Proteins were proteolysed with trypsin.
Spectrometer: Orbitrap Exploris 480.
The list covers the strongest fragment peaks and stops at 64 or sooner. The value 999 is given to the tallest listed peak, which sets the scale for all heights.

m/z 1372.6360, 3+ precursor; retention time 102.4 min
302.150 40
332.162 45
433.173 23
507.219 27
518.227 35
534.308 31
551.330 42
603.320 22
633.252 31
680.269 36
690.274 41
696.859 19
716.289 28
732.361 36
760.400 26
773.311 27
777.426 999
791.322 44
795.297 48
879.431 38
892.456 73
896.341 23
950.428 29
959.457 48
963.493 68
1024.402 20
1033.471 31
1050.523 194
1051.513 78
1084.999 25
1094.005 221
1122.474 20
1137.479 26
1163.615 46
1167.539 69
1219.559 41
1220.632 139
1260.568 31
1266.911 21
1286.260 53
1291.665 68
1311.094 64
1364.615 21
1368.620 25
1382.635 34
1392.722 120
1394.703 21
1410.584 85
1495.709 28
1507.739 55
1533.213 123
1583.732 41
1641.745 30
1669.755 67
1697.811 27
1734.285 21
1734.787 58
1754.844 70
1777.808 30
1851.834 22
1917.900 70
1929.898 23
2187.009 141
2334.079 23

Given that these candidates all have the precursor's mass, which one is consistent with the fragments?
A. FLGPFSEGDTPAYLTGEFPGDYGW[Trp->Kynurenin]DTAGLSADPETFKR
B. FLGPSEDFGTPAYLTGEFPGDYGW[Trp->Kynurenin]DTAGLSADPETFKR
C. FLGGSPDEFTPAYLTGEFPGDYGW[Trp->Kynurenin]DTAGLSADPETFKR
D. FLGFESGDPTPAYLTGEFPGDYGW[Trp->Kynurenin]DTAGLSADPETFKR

Pick A, FLGPFSEGDTPAYLTGEFPGDYGW[Trp->Kynurenin]DTAGLSADPETFKR. Matched b and y ions: 31 for A, 28 for B, 28 for C and 28 for D.

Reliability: 90%
Labelled peaks:
y_6 777.43
y_20^2 1094.01
y_9 1050.52
y_20 2187.01
y_11 1220.63
y_28^2 1533.21
y_13 1392.72
y_7 892.46
y_16 1754.84
y_17 1917.90
y_21^2 1167.54
y_12 1291.67
y_8 963.49
y_31^2 1669.76
y_24^2 1311.09
y_32^2 13C 1734.79
y_14 1507.74
y_17^2 959.46
y_10 1163.62
internal-PFS 332.16
y_4 551.33
y_29^2 1583.73
b_12 1219.56
internal-GPF 302.15
internal-PGDYGW[Trp->Kynurenin] 680.27
internal-PFSEG 518.23
b_13 1382.64
b_10-H2O 1033.47
y_4-NH3 534.31
y_23^2 1260.57
internal-PFSEGD 633.25
y_33^2 1777.81
b_9 950.43
b_14 1495.71
y_15 1697.81
y_6-NH3 760.40
y_20-H2O^2 1085.00
y_21 2334.08
b_18 1929.90
internal-PGDY 433.17
y_32^2 1734.29
b_13-H2O 1364.62
y_35^3 1266.91
y_13^2 696.86